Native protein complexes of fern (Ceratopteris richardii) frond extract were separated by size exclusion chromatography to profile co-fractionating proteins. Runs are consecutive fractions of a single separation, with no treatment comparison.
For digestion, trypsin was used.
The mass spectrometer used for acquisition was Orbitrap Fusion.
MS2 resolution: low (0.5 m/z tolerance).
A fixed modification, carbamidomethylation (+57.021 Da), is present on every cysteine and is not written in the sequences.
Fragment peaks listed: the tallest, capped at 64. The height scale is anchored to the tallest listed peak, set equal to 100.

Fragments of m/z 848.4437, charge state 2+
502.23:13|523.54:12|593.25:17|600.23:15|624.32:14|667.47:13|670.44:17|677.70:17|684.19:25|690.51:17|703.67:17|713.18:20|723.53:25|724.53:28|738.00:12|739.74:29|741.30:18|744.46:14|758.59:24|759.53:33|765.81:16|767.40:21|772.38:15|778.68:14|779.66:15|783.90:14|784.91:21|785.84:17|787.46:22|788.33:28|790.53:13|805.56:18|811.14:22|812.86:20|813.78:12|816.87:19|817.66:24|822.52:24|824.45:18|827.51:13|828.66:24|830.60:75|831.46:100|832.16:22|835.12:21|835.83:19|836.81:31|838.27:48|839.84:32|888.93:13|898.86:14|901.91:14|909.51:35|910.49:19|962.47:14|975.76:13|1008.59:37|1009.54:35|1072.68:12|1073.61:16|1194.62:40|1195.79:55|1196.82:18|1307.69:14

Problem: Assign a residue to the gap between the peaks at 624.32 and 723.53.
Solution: The residue matching the gap of 99.21 is valine (V), residue mass 99.07.

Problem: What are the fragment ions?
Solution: 502.23 is b5 | 624.32 is y6 | 670.44 is b6-H2O | 723.53 is y7 | 787.46 is b7 | 839.84 is precursor-H2O²⁺ | 909.51 is y9 | 910.49 is y9 M+1 | 1008.59 is y10 | 1072.68 is b10 | 1194.62 is y11 | 1307.69 is y12

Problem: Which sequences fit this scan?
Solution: SMLGLWVADVTTGFAK (confidence 0.99)